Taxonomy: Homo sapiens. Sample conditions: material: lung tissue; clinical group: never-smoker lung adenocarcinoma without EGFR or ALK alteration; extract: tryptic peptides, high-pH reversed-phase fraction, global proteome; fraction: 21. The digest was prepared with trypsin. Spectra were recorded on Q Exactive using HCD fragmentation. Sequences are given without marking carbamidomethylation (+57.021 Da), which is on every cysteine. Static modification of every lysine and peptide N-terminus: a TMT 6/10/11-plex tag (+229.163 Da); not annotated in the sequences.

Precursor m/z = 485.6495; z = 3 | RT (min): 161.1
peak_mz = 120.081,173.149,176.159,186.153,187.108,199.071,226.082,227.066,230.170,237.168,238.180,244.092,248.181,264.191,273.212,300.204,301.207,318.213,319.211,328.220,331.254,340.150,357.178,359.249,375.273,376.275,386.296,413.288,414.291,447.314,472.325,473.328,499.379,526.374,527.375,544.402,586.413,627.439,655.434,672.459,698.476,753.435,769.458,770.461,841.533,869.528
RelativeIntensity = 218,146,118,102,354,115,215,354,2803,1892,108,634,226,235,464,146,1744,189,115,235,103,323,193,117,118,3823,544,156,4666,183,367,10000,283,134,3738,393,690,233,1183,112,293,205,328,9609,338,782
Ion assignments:
376.275: y1
473.328: y2
237.168: y2 2+
586.413: y3
301.207: b1
414.291: b2
527.375: b3
655.434: b4
770.461: b5
869.528: b6
359.249: y1-NH3
753.435: b5-NH3
273.212: a1
386.296: a2
499.379: a3
627.439: a4
841.533: a6
244.092: int(QD)
357.178: int(LQD)
230.170: whole tag
Proposed peptide: ALLQDVLPK, high, 99%
Mods: only the fixed ones
Calculated monoisotopic mass: 1453.9274 Da
Mass error: -0.5 ppm
Intensity explained: 89%
Backbone bonds with an ion: 8 of 8
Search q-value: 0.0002
Protein match: Carbohydrate sulfotransferase 14 (CHST14, Q8NCH0)
Protein positions: 346-354